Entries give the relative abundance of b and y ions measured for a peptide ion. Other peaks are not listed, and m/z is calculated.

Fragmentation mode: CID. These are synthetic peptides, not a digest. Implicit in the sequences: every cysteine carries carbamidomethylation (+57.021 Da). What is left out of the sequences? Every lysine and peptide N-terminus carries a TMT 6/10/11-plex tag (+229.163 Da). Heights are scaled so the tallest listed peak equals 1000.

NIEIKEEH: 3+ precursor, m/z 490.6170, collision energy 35
156.077(100) = y1
285.119(40) = y2
344.213(20) = b1
386.214(30) = y4^2+
414.162(20) = y3
442.756(70) = y5^2+
457.297(30) = b2
528.845(220) = b5^2+
563.819(10) = y7^2+
586.340(90) = b3
593.366(580) = b6^2+
657.887(1000) = b7^2+
699.424(20) = b4

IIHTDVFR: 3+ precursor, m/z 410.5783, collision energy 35
175.119(128) = y1
319.169(74) = y5^2+
322.187(149) = y2
343.254(213) = b1
347.726(542) = b4^2+
387.698(64) = y6^2+
421.256(575) = y3
454.774(149) = b6^2+
456.338(1000) = b2
528.308(383) = b7^2+
536.283(468) = y4
593.397(213) = b3
637.330(745) = y5

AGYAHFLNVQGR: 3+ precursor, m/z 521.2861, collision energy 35
175.119(30) = y1
230.137(40) = y4^2+
232.140(20) = y2
287.159(30) = y5^2+
301.207(20) = b1
343.701(40) = y6^2+
358.229(20) = b2
360.199(60) = y3
365.198(1000) = b5^2+
417.235(30) = y7^2+
438.732(500) = b6^2+
459.267(140) = y4
485.764(130) = y8^2+
495.274(230) = b7^2+
552.295(180) = b8^2+
573.310(420) = y5
592.329(560) = b4
601.830(70) = b9^2+
602.815(130) = y10^2+
631.325(10) = y11^2+
665.859(40) = b10^2+
686.394(520) = y6
694.370(60) = b11^2+
729.388(140) = b5
833.463(330) = y7

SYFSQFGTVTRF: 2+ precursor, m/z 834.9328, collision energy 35
317.202(260) = b1
322.187(40) = y2
340.690(20) = y6^2+
414.224(10) = y7^2+
423.235(80) = y3
480.266(420) = b2
522.303(90) = y4
595.304(20) = y10^2+
623.351(80) = y5
627.334(480) = b3
680.373(360) = y6
714.366(280) = b4
752.393(1000) = b11^2+
827.441(210) = y7
842.425(590) = b5
955.500(210) = y8
989.493(420) = b6
1042.532(710) = y9
1046.514(260) = b7
1147.562(380) = b8
1189.600(590) = y10
1246.631(210) = b9
1347.678(110) = b10
1352.663(460) = y11

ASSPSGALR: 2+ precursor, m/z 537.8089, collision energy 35
175.119(360) = y1
288.203(50) = y2
301.207(260) = b1
344.193(30) = y7^2+
359.240(50) = y3
387.709(10) = y8^2+
388.239(200) = b2
416.262(60) = y4
475.271(300) = b3
503.294(60) = y5
572.324(20) = b4
600.346(280) = y6
659.356(150) = b5
687.378(220) = y7
716.378(290) = b6
774.410(550) = y8
787.415(1000) = b7
900.499(620) = b8

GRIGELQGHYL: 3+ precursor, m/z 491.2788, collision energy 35
295.165(150) = y2
371.724(30) = b5^2+
432.224(30) = y3
458.730(170) = y8^2+
520.806(120) = b8^2+
589.336(1000) = b9^2+
613.398(10) = b4
670.867(80) = b10^2+

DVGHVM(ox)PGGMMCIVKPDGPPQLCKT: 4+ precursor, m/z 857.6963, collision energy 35
319.181(10) = y3^2+
319.677(160) = b4^2+
345.197(150) = b1
369.211(150) = b5^2+
375.723(20) = y4^2+
442.729(560) = b6^2+
444.266(60) = b2
477.323(40) = y2
488.278(20) = y6^2+
491.255(20) = b7^2+
501.287(180) = b3
519.766(60) = b8^2+
536.805(70) = y7^2+
548.276(190) = b9^2+
565.315(40) = y8^2+
566.992(20) = y11^3+
600.015(110) = y12^3+
613.797(170) = b10^2+
622.829(10) = y9^2+
637.354(140) = y3
638.346(440) = b4
671.355(160) = y10^2+
679.317(170) = b11^2+
691.053(30) = y14^3+
696.361(620) = b15^3+
728.712(30) = b16^3+
734.733(30) = y15^3+
737.414(340) = b5
750.438(150) = y4
759.332(240) = b12^2+
767.054(560) = b17^3+
778.413(120) = y16^3+
786.061(150) = b18^3+
797.420(120) = y17^3+
815.874(150) = b13^2+
816.428(190) = y18^3+
818.412(130) = b19^3+
848.779(180) = y19^3+
849.984(20) = y11^2+
865.408(60) = b14^2+
878.497(50) = y5
884.450(460) = b6
893.449(40) = b21^3+
897.790(100) = y20^3+
899.518(450) = y12^2+
930.813(20) = y21^3+
956.061(250) = y13^2+
975.549(160) = y6
976.499(90) = y22^3+
981.503(70) = b7
984.487(30) = b23^3+
995.507(120) = y23^3+
1028.529(210) = y24^3+
1036.076(510) = y14^2+
1038.524(40) = b8
1044.037(320) = b15^2+
1072.602(100) = y7
1092.564(50) = b16^2+
1095.545(20) = b9
1101.596(390) = y15^2+
1129.624(770) = y8
1150.077(20) = b17^2+
1167.116(60) = y16^2+
1178.588(60) = b18^2+
1195.627(170) = y17^2+
1224.138(60) = y18^2+
1226.586(30) = b10
1244.651(40) = y9
1272.664(1000) = y19^2+
1275.641(10) = b20^2+
1341.703(410) = y10
1346.182(30) = y20^2+
1357.626(20) = b11
1698.961(10) = y11

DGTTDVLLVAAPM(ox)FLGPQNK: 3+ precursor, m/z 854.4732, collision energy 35
358.219(30) = y4^2+
376.276(100) = y1
386.729(10) = y5^2+
443.271(20) = y6^2+
490.319(40) = y2
516.806(30) = y7^2+
590.323(20) = y8^2+
618.377(10) = y3
638.850(670) = y9^2+
674.368(180) = y10^2+
709.887(50) = y11^2+
715.430(300) = y4
719.341(70) = b5
759.421(50) = y12^2+
772.451(1000) = y5
815.963(190) = y13^2+
818.409(150) = b6
885.536(100) = y6
922.039(20) = y15^2+
931.493(160) = b7
1032.604(50) = y7
1044.578(200) = b8
1109.111(10) = y19^2+
1143.646(290) = b9
1214.683(210) = b10
1276.692(360) = y9
1285.720(630) = b11
1347.729(50) = y10
1418.766(20) = y11
1846.982(10) = b16

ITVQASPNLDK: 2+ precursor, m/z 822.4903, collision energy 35
343.254(280) = b1
376.276(1000) = y1
444.302(310) = b2
491.303(140) = y2
543.370(400) = b3
604.387(70) = y3
671.429(660) = b4
718.430(40) = y4
742.466(660) = b5
815.482(560) = y5
829.498(320) = b6
902.514(610) = y6
926.551(10) = b7
973.552(480) = y7
1040.594(50) = b8
1101.610(320) = y8
1153.678(90) = b9
1200.679(220) = y9
1268.705(840) = b10
1301.726(510) = y10

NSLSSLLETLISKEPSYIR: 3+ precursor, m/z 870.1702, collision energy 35
344.213(50) = b1
431.245(90) = b2
451.266(20) = y3
538.298(20) = y4
544.329(90) = b3
561.329(40) = y7^2+
604.845(80) = y8^2+
631.361(80) = b4
635.351(720) = y5
661.388(90) = y9^2+
717.930(30) = y10^2+
718.393(160) = b5
764.394(140) = y6
768.453(290) = y11^2+
831.477(280) = b6
832.975(120) = y12^2+
889.517(40) = y13^2+
923.059(200) = b13^2+
944.561(150) = b7
946.059(80) = y14^2+
987.580(1000) = b14^2+
989.575(80) = y15^2+
1033.091(190) = y16^2+
1036.106(30) = b15^2+
1073.604(170) = b8
1079.622(40) = b16^2+
1089.633(100) = y17^2+
1121.652(100) = y7
1133.149(170) = y18^2+
1161.154(50) = b17^2+
1174.652(90) = b9
1208.684(350) = y8
1217.696(350) = b18^2+
1287.736(50) = b10
1321.768(170) = y9
1400.820(60) = b11
1434.852(50) = y10
1487.852(20) = b12
1535.899(40) = y11
1664.942(30) = y12
1778.026(20) = y13